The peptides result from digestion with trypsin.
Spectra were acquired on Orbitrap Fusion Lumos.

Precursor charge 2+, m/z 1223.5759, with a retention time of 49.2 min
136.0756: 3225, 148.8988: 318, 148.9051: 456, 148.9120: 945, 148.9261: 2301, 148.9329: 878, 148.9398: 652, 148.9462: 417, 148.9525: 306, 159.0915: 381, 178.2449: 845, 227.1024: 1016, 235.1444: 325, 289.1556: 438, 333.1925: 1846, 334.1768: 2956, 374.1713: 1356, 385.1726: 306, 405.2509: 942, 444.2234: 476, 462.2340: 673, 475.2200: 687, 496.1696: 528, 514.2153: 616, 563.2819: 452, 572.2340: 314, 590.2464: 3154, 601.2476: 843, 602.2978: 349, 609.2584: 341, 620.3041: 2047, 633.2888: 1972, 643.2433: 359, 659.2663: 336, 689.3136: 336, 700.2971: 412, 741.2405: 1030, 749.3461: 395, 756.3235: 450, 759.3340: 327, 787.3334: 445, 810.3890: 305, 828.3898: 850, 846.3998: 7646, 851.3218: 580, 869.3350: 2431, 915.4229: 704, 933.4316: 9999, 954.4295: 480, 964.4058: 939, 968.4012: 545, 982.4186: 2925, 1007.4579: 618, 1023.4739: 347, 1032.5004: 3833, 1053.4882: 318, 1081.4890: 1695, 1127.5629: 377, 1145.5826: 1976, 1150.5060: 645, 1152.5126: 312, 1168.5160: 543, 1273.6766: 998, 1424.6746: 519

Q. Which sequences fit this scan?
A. {"LGYVPEFTDC[+47.9847]KIVSPEGTEWK": "85%"}

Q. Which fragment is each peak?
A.
y2 +WK	333.19
y3 +E	462.23
y4 +T	563.28
y5 +G	620.30
y6 +E	749.35
y7 +P	846.40
y8 +S	933.43
y9 +V	1032.50
y10 +I	1145.58
y11 +K	1273.68
y12 +C[+47.9847]	1424.67
y17^2	1007.46
b3 +LGY	334.18
y3-H2O	444.22
y5-H2O	602.30
y7-H2O	828.39
y8-H2O	915.42
y10-H2O	1127.56
internal PE	227.10
internal PEF	374.17
internal PEGT	385.17
internal PEFT	475.22
internal TDC[+47.9847]K	496.17
internal PEGTE	514.22
internal PEFTD	590.25
internal PEGTEW	700.30
internal PEFTDC[+47.9847]	741.24
immonium Y	136.08
immonium W	159.09

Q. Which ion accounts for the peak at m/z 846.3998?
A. The peak at m/z 846.3998 is y7: the last 7 residues (PEGTEWK), charge 1+.

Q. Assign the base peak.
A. The m/z 933.4316 peak is y8, meaning the last 8 residues (SPEGTEWK), charge 1+.

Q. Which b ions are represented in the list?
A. b3.

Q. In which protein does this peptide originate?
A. 50S ribosomal protein L7/L12 (CUB97_02415, A0A2M8MB88), residues 436 to 456 (shared; other genes: 6).